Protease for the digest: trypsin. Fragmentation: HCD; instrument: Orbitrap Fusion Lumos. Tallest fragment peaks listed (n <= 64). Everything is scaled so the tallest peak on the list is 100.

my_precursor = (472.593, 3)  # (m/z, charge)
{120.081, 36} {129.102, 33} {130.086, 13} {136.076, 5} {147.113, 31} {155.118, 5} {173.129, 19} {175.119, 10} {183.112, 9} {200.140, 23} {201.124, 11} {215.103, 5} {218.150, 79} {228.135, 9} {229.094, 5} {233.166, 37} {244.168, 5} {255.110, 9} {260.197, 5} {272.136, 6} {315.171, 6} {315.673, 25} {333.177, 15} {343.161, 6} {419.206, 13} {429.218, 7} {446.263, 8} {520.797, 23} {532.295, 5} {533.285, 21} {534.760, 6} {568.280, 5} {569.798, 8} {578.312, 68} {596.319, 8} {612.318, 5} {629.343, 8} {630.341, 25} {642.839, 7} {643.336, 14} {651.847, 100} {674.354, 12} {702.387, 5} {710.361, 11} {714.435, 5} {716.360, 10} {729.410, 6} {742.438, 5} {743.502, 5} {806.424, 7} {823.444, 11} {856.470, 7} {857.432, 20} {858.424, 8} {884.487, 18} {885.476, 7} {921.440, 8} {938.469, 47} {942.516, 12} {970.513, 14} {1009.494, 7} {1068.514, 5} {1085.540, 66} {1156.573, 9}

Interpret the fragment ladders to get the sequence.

In neutral form, the 3+ precursor at m/z 472.593 has a mass of 1414.757 Da.

The y-ion series, read from the C-terminus, with a start of 19.018 (water plus a proton):
y1 147.113: +128.095 = K
y2 218.150: +71.037 = A
y3 333.177: +115.027 = D
y4 446.263: +113.086 = L/I
y6 674.354: +228.091 = a gap, perhaps M + P, or N + N
y8 884.487: +210.133 = a gap, perhaps L/I + P
Whole peptide (MH+) minus the last y ion: 531.28 = a stretch of undetermined residues

Reading the b ions from the N-terminus, with a proton (1.007) as the start:
b 532.295: +531.288 = a stretch of undetermined residues
b 629.343: +97.048 = P
b 856.470: +227.127 = a gap, perhaps A + R, or L/I + N, or Q + V
b 970.513: +114.043 = N

Across the two ladders, b 629.343 to the complement of y 674.354: 113.07 = L/I
Across the two ladders, b 856.470 to the complement of y 674.354: 114.05 = N

Together the steps give <gap 531.288>PLNNLDAK, with each open stretch written as its mass. Each L may be isoleucine.

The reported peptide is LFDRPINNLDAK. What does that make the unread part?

531.288 = LFDR (calculated 531.281)
The peptide's calculated mass is 1414.757 Da.

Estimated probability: 99%
Assignments: immonium F = 120.081, y1-H2O+ = 129.102, y1-NH3+ = 130.086, y1+ = 147.113, y2-H2O+ = 200.140, y2-NH3+ = 201.124, y2+ = 218.150, int(IN) = 228.135, int(NN) = 229.094, a2+ = 233.166, int(DR) = 272.136, y3+ = 333.177, int(NLD) = 343.161, int(FDR) = 419.206, y4+ = 446.263, y9++ = 520.797, b4+ = 532.295, y10-NH3++ = 569.798, y10++ = 578.312, b5-NH3+ = 612.318, b5+ = 629.343, y11-H2O++ = 642.839, y11-NH3++ = 643.336, y11++ = 651.847, y6+ = 674.354, b7+ = 856.470, y8+ = 884.487, a8+ = 942.516, b8+ = 970.513